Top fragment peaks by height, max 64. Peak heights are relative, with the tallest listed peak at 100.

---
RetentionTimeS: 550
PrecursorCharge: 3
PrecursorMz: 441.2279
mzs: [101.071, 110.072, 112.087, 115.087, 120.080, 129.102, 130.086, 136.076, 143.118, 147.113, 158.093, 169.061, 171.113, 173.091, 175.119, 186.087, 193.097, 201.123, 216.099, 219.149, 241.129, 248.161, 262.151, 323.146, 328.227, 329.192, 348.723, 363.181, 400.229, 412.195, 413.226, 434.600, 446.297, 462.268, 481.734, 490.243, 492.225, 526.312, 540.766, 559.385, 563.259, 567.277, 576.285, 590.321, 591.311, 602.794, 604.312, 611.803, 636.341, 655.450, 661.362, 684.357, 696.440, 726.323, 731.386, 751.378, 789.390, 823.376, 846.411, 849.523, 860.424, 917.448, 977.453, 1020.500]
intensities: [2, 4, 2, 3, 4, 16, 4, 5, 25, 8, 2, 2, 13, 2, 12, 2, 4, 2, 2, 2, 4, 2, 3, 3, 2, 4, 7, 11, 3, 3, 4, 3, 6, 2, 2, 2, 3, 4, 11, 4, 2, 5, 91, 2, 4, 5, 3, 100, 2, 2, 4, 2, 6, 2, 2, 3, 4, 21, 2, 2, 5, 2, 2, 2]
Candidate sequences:
* VAATRPYAEGMR 0.99
Mods: none
Molecular formula: C56H92N18O17S
Monoisotopic mass: 1320.6609 Da
Precursor error: +0.8 ppm
Backbone bonds with an ion: 10 of 11
Neutral mass: 1320.662 Da
Stretches of unproven order: G10-M11
Peaks accounted for: 112.087 -> Imm-R-NH3; 136.076 -> Imm-Y; 143.118 -> a2; 158.093 -> y1-NH3; 171.113 -> b2; 173.091 -> int(AT); 175.119 -> y1; 329.192 -> int(ATR); 363.181 -> y3; 400.229 -> int(AATR); 412.195 -> y7++; 481.734 -> y8-NH3++; 490.243 -> y8++; 492.225 -> y4; 540.766 -> y9++; 563.259 -> y5; 567.277 -> y10-H2O++; 576.285 -> y10++; 602.794 -> y11-H2O++; 611.803 -> y11++; 726.323 -> y6; 823.376 -> y7

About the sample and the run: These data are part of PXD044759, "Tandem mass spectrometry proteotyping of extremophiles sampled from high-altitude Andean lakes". Environmental isolates cultivated from high-altitude Andean lakes were identified by tandem mass spectrometry proteotyping and compared with 16S rRNA gene sequencing. This dataset holds the shotgun proteome of isolate SS13, a potential new genus related to Chromatiaceae/Alteromonadaceae, searched against a Rheinheimera pan-proteome and its own genome-derived database. Conditions of this sample: organism: unclassified Chromatiaceae bacterium; strain: isolate SS13; material: cells. The protease here was trypsin. Instrument of acquisition: Q Exactive HF.